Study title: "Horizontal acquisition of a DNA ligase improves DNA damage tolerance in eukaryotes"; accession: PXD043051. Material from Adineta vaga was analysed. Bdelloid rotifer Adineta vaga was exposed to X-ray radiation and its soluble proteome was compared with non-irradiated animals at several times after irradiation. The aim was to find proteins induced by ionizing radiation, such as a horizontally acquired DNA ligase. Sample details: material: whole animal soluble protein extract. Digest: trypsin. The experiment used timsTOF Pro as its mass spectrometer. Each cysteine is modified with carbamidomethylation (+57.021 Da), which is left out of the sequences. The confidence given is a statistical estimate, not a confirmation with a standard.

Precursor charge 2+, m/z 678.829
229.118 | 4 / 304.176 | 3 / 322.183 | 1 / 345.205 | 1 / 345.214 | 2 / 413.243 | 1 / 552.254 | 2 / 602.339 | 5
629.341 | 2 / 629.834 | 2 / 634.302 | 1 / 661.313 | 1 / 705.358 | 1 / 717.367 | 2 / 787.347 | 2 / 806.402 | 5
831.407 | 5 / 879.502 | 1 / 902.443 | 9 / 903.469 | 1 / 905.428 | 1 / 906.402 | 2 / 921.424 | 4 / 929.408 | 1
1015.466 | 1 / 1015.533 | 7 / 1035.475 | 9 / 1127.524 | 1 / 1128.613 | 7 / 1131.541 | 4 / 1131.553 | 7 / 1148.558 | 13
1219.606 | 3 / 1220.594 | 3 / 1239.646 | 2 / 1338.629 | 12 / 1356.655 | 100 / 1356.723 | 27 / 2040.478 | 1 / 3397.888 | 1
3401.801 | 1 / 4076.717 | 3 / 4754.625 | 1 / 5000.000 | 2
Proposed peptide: HALNDTNESISR
Est. probability: 70%
Next best: HALNDTNESLSR (confidence 30%)
The I/L forms fit the peaks equally well.
Precursor neutral mass: 1355.643 Da
Peak labels for the leading candidate:
304.176	b3-H2O
322.183	b3
634.302	b6-H2O
705.358	y6
806.402	y7
921.424	y8
1035.475	y9
1131.541	y10-NH3
1148.558	y10
1219.606	y11
1356.655	parent